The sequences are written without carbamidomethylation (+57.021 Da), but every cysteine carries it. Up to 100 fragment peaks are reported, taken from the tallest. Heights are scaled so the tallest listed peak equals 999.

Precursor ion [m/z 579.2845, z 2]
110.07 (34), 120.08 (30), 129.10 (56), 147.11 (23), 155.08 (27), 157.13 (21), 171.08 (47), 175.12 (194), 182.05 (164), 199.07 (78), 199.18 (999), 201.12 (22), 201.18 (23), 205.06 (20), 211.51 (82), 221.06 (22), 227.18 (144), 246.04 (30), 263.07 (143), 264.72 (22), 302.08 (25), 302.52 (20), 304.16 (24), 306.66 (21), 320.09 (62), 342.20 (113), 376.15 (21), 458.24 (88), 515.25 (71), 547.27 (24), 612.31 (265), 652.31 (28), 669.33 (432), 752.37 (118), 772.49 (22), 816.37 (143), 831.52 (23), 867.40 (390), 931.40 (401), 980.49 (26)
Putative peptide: LIDM(+15.99)GPGPGER, 99%
Formula: C48H80N14O17S | Precursor error: -0.2 ppm | Backbone bonds with an ion: 8 of 10 | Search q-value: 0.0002 | Species: Cupriavidus necator | Precursor neutral mass: 1156.554 Da | Residues the ladder does not order: P8-G9
Ion assignments: 155.08: internal GP, 175.12: y1, 199.18: a2, 205.06: internal M(+15.99)G, 227.18: b2, 263.07: internal DM(+15.99), 304.16: y2, 306.66: y6^2, 320.09: internal DM(+15.99)G, 342.20: b3, 458.24: y4, 515.25: y5, 612.31: y6, 652.31: y7-17, 669.33: y7, 752.37: y8-64, 816.37: y8, 867.40: y9-64, 931.40: y9

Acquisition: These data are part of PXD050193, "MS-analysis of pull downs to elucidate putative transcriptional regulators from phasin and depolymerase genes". Organism of origin: Cupriavidus necator H16. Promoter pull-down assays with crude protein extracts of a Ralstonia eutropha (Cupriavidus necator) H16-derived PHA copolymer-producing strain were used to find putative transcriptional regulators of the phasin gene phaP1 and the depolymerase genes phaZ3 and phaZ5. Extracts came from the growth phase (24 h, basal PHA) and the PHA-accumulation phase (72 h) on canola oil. Experimental condition: strain: Re2058/pCB113 (derived from H16); material: promoter pull-down eluate from crude protein extract; medium: mineral salts medium with canola oil and urea; treatment: promoter DNA pull-down. Proteins were digested with trypsin. For these measurements the instrument was Q Exactive HF. Multiply charged fragments may be listed at their singly charged m/z, since the data were charge-deconvoluted.